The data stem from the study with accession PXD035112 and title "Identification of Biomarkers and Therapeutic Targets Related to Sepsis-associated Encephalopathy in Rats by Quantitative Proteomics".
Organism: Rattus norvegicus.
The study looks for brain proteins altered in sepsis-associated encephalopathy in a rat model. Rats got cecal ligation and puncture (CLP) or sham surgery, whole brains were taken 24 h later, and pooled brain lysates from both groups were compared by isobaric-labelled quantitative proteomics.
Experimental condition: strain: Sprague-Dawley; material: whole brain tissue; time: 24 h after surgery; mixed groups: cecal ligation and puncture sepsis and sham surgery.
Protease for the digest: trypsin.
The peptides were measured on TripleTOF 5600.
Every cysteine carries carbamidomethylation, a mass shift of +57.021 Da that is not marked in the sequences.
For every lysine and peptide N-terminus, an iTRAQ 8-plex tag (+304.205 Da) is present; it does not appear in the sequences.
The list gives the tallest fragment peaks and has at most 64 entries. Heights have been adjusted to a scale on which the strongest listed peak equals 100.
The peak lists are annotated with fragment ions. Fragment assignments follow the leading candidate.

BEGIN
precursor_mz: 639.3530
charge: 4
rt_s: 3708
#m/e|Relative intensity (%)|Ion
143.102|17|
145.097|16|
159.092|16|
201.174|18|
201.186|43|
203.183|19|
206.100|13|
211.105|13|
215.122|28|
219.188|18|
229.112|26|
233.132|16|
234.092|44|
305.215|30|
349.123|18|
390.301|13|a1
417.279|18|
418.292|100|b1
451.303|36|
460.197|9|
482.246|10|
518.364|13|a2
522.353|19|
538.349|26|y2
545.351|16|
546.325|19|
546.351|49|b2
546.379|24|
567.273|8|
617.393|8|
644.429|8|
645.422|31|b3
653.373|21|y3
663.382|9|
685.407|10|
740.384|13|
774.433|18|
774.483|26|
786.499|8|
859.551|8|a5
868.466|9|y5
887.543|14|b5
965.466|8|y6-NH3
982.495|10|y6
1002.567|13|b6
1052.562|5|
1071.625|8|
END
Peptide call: LQVELDSVTGLLNQSDSK (99%)
Molecular formula: C96[13C]14H188N28[15N]2O38
Mass error: -11.0 ppm
Explained intensity: 34%
Cleavages seen: 9 of 17
Protein match: Myosin-9 (Myh9, Q62812)
Position in protein: 1278-1295
Observed mass: 2553.383 Da